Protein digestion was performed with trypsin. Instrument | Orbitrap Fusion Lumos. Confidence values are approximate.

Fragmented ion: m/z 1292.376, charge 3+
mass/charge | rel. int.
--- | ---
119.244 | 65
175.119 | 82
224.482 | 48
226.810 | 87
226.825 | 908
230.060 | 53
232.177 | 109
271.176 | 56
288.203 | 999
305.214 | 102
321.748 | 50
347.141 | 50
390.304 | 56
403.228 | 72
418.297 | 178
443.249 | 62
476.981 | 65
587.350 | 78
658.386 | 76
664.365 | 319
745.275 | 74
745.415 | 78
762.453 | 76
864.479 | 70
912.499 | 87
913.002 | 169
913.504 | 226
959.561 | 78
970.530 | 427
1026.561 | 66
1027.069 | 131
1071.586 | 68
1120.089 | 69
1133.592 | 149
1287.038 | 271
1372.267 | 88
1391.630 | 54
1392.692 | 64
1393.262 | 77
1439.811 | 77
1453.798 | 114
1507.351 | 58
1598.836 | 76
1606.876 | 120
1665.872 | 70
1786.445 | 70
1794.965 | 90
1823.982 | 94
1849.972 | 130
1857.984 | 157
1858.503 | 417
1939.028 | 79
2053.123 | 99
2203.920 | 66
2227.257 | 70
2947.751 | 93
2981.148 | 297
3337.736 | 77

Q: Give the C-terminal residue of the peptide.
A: R, arginine.

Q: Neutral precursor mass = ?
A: By the relation M = (m/z − 1.00728) × 3, M is 3874.106 Da.

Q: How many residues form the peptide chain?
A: Residues: 25.

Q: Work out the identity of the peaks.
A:
y1: 175.119
y2: 288.203
y3: 403.228
y5: 587.350
y6: 658.386
y7: 745.415
y9: 970.530
y10: 1133.592
y13: 1823.982
y13^2+: 912.499
b1: 418.297
b3: 664.365
b5: 864.479
b8^2+: 762.453
y2-NH3: 271.176
b6-H2O: 959.561
a1: 390.304
cleaved tag: 305.214
y13^2+ 13C: 913.002
y13^2+ 13C2: 913.504

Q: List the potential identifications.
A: [+304.2071]-LMDLSINK[+304.2071]NWIDK[+304.2071]EEYPQSAAIDLR, probability 99%

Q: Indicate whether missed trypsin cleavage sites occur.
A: The missed-cleavage count is 2, with no cut after K8 and K13.

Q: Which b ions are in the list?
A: b1, b3, b5 and b8.